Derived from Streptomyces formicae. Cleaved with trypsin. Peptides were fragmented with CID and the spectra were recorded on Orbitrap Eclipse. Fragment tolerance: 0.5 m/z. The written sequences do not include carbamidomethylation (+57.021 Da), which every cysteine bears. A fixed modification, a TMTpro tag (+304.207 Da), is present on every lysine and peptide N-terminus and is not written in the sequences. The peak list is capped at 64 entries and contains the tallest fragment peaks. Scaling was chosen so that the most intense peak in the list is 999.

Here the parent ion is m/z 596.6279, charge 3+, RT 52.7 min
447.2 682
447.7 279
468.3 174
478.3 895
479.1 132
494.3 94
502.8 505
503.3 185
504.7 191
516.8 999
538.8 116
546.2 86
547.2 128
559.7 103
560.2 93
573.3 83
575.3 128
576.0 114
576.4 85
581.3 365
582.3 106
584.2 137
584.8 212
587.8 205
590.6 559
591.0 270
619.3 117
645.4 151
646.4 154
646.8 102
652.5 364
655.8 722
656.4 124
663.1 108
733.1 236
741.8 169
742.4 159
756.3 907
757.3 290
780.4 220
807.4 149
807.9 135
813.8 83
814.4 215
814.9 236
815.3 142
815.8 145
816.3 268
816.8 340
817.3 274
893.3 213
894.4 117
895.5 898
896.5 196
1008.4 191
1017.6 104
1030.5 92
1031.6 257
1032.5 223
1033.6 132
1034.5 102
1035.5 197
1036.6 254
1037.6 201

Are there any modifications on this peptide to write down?
No modification to report.

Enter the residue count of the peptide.
Its length is 12 residues.

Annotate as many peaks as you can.
516.8 -> b6++, 756.3 -> y6, 895.5 -> b5, 478.3 -> y4, 655.8 -> b8++, 447.2 -> y7++, 590.6 -> p-H2O+++, 581.3 -> b2, 652.5 -> b3, 757.3 -> y6 iso1, 780.4 -> b4, 893.3 -> y7, 896.5 -> b5 iso1, 1008.4 -> y8, 504.7 -> y8++, 468.3 -> b1, 741.8 -> b10++, 807.4 -> b11++, 479.1 -> y4 iso1, 894.4 -> y7 iso1, 582.3 -> b2 iso1

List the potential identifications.
YIAQDHYDTAMR
Certainty: high, 99%

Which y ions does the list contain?
y4, y6, y7 and y8.